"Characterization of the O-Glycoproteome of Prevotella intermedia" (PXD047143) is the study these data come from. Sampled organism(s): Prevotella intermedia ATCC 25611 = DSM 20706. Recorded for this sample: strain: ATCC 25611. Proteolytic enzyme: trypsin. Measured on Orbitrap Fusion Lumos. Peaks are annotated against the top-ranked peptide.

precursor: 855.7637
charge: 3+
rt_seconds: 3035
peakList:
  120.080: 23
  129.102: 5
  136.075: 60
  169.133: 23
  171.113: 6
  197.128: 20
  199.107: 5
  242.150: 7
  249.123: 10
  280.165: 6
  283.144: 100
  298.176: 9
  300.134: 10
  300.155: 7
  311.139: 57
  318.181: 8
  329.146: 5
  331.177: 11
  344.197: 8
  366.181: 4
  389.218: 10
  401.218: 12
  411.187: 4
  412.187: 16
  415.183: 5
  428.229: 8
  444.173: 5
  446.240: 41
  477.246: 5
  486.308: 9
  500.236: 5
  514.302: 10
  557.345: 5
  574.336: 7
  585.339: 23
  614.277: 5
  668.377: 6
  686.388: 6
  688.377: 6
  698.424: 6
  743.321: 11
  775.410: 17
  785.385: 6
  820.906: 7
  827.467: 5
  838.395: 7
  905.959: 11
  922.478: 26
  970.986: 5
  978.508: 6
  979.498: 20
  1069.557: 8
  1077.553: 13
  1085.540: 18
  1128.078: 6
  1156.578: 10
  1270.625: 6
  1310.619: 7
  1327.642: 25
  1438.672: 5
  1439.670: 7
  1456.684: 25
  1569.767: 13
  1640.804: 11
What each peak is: 446.240 (y3 +PW(+15.99)K), 574.336 (y4 +K), 688.377 (y5 +N), 775.410 (y6 +S), 922.478 (y7 +F), 1085.540 (y8 +Y), 1156.578 (y9 +A), 1270.625 (y10 +N), 1327.642 (y11 +G), 1456.684 (y12 +E), 1569.767 (y13 +I), 785.385 (y13++), 1640.804 (y14 +A), 820.906 (y14++), 905.959 (y16++ +GL), 979.498 (y17++ +F), 1077.553 (y19++ +PV), 1128.078 (y20++ +T), 311.139 (b2 +YF), 412.187 (b3 +T), 129.102 (y1-H2O), 331.177 (y2-H2O), 428.229 (y3-H2O), 1310.619 (y11-NH3), 1438.672 (y12-H2O), 1439.670 (y12-NH3), 970.986 (y17-NH3++), 978.508 (b9-H2O), 283.144 (a2), 169.133 (int(PV-CO)), 171.113 (int(GL)), 197.128 (int(PV)), 199.107 (int(TP)), 242.150 (int(GLA)), 249.123 (int(FT)), 280.165 (int(TPV-H2O)), 298.176 (int(TPV)), 300.134 (int(PW(+15.99))), 300.155 (int(IEG)), 318.181 (int(FGL)), 344.197 (int(PVF)), 389.218 (int(FGLA)), 401.218 (int(PVFG)), 477.246 (int(FSNK)), 514.302 (int(PVFGL)), 585.339 (int(PVFGLA)), 120.080 (immonium F), 136.075 (immonium Y)
Peptide call: YFTPVFGLAIEGNAYFSNKPW(+15.99)K
Assignment confidence: 0.70
Runners-up: n/a